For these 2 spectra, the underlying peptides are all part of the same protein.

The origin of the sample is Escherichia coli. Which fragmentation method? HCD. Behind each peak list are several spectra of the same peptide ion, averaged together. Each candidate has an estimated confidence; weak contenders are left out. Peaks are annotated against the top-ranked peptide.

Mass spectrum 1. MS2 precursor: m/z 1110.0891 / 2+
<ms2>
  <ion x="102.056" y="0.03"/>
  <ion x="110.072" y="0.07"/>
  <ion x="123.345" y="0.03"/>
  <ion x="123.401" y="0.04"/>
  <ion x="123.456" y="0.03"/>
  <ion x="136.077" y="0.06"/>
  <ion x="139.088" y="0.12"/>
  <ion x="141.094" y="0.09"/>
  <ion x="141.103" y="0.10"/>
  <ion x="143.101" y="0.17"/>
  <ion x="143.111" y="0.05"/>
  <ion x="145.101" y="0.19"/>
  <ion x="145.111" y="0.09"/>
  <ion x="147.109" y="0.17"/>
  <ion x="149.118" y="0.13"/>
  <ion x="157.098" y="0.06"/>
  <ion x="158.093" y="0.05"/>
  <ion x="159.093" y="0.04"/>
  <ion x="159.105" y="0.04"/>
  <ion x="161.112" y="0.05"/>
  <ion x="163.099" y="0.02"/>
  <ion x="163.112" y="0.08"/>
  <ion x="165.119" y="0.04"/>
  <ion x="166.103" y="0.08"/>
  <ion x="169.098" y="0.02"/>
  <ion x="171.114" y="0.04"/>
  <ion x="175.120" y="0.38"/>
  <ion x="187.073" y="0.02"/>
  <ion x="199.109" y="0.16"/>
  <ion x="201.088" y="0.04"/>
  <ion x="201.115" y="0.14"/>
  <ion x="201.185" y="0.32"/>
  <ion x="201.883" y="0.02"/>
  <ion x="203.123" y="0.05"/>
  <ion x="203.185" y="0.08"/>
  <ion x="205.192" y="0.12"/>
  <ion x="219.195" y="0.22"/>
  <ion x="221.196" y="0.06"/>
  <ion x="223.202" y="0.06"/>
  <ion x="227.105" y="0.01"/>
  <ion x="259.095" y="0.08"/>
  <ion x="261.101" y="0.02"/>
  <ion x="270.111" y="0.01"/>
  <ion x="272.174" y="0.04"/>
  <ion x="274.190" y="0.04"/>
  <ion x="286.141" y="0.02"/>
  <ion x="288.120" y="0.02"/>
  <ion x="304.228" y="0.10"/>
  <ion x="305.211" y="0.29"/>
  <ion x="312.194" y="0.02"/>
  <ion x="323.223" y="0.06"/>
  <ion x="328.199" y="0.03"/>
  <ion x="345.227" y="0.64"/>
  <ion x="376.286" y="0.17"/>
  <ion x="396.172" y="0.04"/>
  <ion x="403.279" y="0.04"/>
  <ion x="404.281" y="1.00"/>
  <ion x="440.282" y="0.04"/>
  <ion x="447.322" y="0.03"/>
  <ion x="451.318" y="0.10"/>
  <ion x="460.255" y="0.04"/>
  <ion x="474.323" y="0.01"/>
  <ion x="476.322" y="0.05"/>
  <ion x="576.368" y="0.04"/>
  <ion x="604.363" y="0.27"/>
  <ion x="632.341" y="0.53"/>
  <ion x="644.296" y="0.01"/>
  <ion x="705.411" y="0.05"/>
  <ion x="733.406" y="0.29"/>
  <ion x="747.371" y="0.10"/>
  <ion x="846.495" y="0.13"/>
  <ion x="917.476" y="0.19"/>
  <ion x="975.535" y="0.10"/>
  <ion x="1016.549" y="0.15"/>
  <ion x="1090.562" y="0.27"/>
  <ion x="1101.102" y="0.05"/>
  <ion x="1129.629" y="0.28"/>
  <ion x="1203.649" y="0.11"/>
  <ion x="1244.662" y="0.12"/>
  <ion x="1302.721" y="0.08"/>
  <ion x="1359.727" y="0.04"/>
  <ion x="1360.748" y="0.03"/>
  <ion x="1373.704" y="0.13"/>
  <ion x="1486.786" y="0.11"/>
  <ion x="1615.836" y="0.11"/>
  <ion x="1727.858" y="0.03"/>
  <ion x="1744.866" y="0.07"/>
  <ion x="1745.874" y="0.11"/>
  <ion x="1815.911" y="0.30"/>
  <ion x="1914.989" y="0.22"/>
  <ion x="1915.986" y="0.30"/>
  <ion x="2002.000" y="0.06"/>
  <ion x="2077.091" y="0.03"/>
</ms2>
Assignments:
y1 175.120
y2 274.190
y3 345.227
y4 460.255
y6 632.341
y7 747.371
y9 917.476
y10 1016.549
y11 1129.629
y12 1244.662
y13 1373.704
y14 1486.786
y15 1615.836
y16 1744.866
y17 1815.911
b1 404.281
b3 604.363
b4 733.406
b5 846.495
b6 975.535
b7 1090.562
b8 1203.649
b9 1302.721
b10 1359.727
y1-17 158.093
y3-17 328.199
y16-17 1727.858
a1 376.286
a2 447.322
a3 576.368
a4 705.411
precursor-18^2 1101.102
int(VG) 157.098
int(GI) 171.114
int(DA) 187.073
int(AE) 201.088
int(EE) 259.095
int(DAT-18) 270.111
int(GID) 286.141
int(DAT) 288.120
imm E 102.056
whole tag 305.211
b10+i 1360.748
y16+i 1745.874
Peptide call: (+304.21)-VAEEIEDIVGIDATDAVR (confidence 99%)

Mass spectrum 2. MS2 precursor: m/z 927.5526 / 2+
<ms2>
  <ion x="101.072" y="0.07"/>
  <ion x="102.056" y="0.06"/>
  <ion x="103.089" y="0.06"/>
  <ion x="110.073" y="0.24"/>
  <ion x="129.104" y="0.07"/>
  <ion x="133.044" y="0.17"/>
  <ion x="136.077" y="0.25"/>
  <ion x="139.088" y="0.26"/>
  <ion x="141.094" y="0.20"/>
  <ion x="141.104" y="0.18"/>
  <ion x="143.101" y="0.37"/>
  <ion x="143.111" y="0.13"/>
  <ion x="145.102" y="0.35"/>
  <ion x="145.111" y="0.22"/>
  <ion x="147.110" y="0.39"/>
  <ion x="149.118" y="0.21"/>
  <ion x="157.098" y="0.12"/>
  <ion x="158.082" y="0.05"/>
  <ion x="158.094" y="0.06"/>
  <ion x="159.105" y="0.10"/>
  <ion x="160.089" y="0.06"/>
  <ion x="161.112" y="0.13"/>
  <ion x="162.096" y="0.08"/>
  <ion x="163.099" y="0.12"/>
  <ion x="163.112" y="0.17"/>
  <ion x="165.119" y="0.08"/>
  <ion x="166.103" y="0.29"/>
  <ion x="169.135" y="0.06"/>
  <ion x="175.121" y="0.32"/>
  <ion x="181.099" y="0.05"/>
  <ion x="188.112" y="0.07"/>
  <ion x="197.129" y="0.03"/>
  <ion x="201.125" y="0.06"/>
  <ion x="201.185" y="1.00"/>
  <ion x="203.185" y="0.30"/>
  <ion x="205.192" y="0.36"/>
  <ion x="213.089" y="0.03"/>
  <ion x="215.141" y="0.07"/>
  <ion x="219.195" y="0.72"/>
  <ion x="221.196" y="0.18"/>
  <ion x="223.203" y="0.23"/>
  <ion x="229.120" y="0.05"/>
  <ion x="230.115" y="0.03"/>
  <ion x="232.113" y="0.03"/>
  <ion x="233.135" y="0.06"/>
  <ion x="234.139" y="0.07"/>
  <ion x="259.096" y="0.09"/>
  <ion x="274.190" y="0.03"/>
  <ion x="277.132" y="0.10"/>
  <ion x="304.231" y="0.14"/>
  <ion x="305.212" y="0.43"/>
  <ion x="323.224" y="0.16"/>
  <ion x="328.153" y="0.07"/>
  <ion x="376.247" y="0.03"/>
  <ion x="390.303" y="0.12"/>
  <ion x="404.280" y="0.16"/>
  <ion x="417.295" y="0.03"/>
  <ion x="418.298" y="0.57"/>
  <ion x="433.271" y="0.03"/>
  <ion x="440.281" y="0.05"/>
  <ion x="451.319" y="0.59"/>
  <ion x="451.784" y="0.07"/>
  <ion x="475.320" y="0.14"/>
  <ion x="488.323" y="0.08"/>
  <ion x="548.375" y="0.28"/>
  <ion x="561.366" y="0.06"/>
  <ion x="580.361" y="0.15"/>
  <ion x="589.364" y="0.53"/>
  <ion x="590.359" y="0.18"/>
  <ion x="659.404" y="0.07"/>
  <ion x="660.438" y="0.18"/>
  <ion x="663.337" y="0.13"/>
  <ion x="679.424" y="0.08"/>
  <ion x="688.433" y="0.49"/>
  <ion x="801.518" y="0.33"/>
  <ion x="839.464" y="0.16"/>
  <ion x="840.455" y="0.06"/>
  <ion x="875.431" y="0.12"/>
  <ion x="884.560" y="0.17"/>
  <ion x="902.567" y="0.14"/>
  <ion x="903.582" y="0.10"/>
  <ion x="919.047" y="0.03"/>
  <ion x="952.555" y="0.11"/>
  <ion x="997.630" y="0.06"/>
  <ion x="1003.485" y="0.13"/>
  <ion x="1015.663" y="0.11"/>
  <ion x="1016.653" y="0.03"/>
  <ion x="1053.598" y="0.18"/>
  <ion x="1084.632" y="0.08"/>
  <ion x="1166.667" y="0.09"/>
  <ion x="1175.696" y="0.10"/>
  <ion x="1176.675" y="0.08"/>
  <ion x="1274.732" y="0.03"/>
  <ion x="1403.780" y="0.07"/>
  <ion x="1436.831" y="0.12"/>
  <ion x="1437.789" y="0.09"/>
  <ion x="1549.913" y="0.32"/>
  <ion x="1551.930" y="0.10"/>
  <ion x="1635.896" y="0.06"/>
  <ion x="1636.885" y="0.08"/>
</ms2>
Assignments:
y1 451.319
y2 580.361
y3 679.424
y4 839.464
y5 952.555
y6 1053.598
y7 1166.667
y10 1436.831
b1 418.298
b2 475.320
b3 589.364
b4 688.433
b5 801.518
b6 902.567
b7 1015.663
b8 1175.696
b9 1274.732
b10 1403.780
b6-18 884.560
b7-18 997.630
a1 390.303
a3 561.366
a4 660.438
precursor-17^2 919.047
imm E 102.056
imm C(cam) 133.044
whole tag 305.212
b3+i 590.359
y4+i 840.455
b6+i 903.582
b7+i 1016.653
Peptide call: (+304.21)-LGNVITLC(+57.02)VEK(+304.21) (confidence 99%)

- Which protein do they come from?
  Elongation factor 4 (lepA, P60785).

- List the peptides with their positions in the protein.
  VAEEIEDIVGIDATDAVR (143-160), LGNVITLCVEK (415-425).

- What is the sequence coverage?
  Residue count: 29 covered of 599 total (5%).